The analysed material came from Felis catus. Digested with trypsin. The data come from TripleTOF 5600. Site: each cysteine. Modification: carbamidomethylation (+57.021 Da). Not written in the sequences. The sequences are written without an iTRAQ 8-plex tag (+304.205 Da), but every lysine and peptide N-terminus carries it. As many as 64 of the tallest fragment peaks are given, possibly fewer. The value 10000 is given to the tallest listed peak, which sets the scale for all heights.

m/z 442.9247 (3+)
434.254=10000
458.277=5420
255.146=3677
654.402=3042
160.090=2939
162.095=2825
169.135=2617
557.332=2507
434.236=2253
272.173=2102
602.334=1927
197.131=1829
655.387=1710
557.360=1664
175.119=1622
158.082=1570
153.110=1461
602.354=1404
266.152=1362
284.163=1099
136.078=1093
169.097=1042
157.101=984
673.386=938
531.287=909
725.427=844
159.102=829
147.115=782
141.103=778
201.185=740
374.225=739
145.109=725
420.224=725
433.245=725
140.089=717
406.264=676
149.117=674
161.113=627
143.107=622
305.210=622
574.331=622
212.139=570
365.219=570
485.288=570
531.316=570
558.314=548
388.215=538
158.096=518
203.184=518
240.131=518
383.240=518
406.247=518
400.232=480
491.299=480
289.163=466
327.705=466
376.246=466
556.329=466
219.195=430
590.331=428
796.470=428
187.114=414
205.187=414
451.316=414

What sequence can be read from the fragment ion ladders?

The precursor has m/z 442.9247 and charge 3+, which gives a neutral mass of 1325.752 Da.

y series read C-terminus first; origin at water plus a proton (19.018):
y1 175.119: +156.101 = R
y2 272.173: +97.054 = P
y4 458.277: +186.104 = maybe S + V; order not shown
y5 557.332: +99.055 = V
y6 654.402: +97.070 = P
y7 725.427: +71.025 = A
y8 796.470: +71.043 = A
Delta (MH+ - last y): 530.29 = maybe E + P, after taking off the terminal +304.21; order not shown

The b ions, taken from the N-terminus, build up from a proton (1.007):
b1 434.254: +433.247 = E with the terminal +304.21
b2 531.316: +97.062 = P
b3 602.354: +71.038 = A
b4 673.386: +71.032 = A

Partial sequence: EPAAPV[186.104]PR.

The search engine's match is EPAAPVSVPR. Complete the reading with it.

186.104: SV, 186.100 by calculation
Peptide mass: 1325.761 Da (calculated).

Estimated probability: 99%
Fragment ions:
434.254,b1
458.277,y4
255.146,y2-NH3
654.402,y6
169.135,int. PV-CO
557.332,y5
272.173,y2
197.131,int. PV
175.119,y1
602.354,b3
266.152,int. PVS-H2O
284.163,int. PVS
169.097,int. PA
673.386,b4
725.427,y7
141.103,int. PA-CO
406.264,a1
531.316,b2
327.705,y6 2+
796.470,y8